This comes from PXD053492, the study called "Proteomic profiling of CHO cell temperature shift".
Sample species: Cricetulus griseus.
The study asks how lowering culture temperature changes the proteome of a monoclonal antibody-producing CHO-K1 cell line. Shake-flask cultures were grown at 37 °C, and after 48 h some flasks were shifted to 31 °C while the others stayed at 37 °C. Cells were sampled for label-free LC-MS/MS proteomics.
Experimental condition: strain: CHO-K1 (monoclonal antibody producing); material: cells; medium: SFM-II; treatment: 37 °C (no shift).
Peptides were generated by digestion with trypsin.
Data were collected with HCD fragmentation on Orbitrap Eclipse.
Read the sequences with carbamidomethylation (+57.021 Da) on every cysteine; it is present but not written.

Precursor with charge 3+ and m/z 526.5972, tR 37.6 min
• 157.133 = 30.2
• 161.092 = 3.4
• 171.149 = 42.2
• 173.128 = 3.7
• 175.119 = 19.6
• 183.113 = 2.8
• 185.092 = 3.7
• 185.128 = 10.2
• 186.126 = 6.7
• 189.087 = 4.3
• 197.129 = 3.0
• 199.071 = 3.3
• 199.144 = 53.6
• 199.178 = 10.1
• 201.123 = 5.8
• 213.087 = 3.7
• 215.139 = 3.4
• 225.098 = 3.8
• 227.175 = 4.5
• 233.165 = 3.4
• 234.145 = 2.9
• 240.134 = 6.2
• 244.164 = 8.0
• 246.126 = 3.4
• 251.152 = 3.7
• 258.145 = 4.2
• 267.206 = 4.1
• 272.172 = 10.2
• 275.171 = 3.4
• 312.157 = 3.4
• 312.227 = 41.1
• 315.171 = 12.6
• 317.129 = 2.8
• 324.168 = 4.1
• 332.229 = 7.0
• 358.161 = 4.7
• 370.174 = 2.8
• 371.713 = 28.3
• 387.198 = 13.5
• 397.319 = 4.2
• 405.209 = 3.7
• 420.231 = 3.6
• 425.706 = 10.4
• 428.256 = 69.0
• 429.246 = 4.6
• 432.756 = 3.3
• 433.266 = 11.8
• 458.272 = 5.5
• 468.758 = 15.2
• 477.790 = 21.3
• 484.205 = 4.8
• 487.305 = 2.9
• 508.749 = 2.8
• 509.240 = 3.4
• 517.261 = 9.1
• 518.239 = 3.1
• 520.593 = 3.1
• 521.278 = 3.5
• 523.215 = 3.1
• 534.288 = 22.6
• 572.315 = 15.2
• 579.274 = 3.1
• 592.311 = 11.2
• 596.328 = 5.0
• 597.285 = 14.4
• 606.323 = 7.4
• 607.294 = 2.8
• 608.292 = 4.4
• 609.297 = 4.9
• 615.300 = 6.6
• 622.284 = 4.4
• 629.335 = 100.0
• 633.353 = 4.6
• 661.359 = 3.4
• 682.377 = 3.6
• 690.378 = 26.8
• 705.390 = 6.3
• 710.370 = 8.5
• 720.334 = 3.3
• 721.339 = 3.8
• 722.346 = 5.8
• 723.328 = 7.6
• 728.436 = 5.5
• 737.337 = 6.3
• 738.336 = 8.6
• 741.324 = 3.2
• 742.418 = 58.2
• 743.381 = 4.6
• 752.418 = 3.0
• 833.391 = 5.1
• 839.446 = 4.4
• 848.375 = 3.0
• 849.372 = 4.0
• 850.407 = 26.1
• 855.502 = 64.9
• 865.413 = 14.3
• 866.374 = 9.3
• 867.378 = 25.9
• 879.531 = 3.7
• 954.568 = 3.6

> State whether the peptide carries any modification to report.
None to report.

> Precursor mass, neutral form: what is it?
That works out to 1576.770 Da: (m/z − 1.00728) × 3.

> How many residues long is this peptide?
The peptide is 14 residues long.

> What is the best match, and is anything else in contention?
EKEDLLCGVSDGKK 99%

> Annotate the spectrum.
b3-H2O++ at 185.092 | b2-H2O at 240.134 | b2 at 258.145 | y3 at 332.229 | y8++ at 425.706 | y4-H2O at 429.246 | b4-H2O at 484.205 | y5-NH3 at 517.261 | precursor-H2O+++ at 520.593 | y5 at 534.288 | b5-H2O at 597.285 | b5 at 615.300 | y6 at 633.353 | y7 at 690.378 | b6-H2O at 710.370 | y8-NH3 at 833.391 | y8 at 850.407
Apparently also in the isolation window: VVLIGGKPDR/2 at m/z 527.32, with y1 at 175.119 | b2 at 199.144 | b3 at 312.227 | y3 at 387.198 | y5 at 572.315 | y6 at 629.335 | y7 at 742.418 | y8 at 855.502 | b9 at 879.531 | y9 at 954.568